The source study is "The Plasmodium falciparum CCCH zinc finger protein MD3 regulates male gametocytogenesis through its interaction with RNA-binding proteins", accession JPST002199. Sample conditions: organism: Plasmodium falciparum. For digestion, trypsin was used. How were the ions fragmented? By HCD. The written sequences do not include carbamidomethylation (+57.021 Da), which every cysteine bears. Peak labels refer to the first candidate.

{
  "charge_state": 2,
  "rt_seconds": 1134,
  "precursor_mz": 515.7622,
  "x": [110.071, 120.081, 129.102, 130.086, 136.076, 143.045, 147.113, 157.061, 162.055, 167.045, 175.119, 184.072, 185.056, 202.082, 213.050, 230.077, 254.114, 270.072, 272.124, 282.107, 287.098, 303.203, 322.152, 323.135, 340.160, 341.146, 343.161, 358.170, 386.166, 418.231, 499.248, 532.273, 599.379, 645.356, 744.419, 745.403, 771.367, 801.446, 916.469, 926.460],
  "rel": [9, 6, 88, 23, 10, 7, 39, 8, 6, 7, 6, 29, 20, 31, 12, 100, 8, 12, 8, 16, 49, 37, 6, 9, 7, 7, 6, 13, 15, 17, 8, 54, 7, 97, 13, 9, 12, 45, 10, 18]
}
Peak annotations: [(129.10, "y1-H2O"), (130.09, "y1-NH3"), (147.11, "y1"), (202.08, "a2"), (213.05, "b2-NH3"), (230.08, "b2"), (270.07, "b3-NH3"), (272.12, "internal DGV"), (287.10, "b3"), (303.20, "y3"), (343.16, "internal IND"), (358.17, "a4"), (386.17, "b4"), (418.23, "y4"), (499.25, "b5"), (532.27, "y5"), (645.36, "y6"), (744.42, "y7"), (801.45, "y8"), (916.47, "y9")]
Sequences that fit:
1) NDGVINDGVK 99%
Mods: none; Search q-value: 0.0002; Precursor neutral mass: 1029.510 Da; Order not shown by the fragments: G8-V9